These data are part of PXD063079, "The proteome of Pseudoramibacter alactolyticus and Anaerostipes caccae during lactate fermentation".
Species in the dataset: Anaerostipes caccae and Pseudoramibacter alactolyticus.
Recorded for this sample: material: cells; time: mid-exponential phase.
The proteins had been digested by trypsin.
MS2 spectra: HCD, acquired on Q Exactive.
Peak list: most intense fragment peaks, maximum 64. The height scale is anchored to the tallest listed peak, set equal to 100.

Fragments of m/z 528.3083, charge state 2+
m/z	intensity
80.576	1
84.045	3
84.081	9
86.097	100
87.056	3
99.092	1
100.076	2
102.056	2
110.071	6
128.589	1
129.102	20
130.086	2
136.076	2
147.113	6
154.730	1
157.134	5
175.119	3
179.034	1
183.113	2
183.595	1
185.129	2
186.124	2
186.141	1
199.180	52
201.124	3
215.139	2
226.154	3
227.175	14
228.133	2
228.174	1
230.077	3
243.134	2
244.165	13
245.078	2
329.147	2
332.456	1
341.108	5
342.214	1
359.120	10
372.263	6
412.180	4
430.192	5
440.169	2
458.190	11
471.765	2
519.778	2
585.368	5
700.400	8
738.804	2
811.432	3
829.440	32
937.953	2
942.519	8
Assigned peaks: imm L/I at 86.097, a2 at 199.180, y7 at 829.440, y1-H2O at 129.102, b2 at 227.175, y2 at 244.165, int EDNV at 458.190, int EDN at 359.120, imm K-NH3 at 84.081, y8 at 942.519, y6 at 700.400, y3 at 372.263, y1 at 147.113, y5 at 585.368, int EDN-H2O at 341.108, y7-H2O at 811.432, int DN at 230.077, imm E-H2O at 84.045, imm N at 87.056, y2-H2O at 226.154, y1-NH3 at 130.086, imm E at 102.056, y8^2 at 471.765, int IE at 243.134, int IE-CO at 215.139, int DNV at 329.147, int ED at 245.078, int NVK at 342.214
Proposed sequence: IIEDNVKPK
Certainty: almost certain
Mods: none; Elemental formula: C47H82N12O15; Mass error: -0.2 ppm; Bond coverage: 7 of 8; Protein match: Putative indolepyruvate ferredoxin oxidoreductase, beta subunit (HMP0721_0622, E6MF39); Protein's organism: Pseudoramibacter alactolyticus; Residues whose order the peaks leave open: N5-V6